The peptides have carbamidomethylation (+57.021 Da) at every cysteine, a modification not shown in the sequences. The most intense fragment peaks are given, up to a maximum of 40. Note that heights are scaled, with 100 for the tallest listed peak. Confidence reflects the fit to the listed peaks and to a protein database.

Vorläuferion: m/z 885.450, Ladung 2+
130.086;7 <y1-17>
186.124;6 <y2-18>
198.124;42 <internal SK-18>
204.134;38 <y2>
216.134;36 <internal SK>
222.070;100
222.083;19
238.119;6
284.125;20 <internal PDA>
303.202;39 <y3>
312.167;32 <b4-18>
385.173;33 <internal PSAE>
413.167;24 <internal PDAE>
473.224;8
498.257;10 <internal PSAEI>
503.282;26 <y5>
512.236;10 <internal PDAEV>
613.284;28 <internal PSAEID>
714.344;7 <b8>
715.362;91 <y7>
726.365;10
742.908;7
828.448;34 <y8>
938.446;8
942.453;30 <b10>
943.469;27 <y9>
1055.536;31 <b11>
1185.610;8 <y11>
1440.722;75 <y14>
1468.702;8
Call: GGSKPSAEIDLPDAEVGK
Confidence: very high
Modified residues: none
Share of listed intensity explained: 80%
Protein: glutamate--tRNA ligase (KK1_003859, A0A151SRX7)
Location: 204-221
Organism: Cajanus cajan

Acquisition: Organism(s): Cajanus cajan. Sample details: material: leaf. Digested with trypsin. The peptides were measured on Q Exactive HF.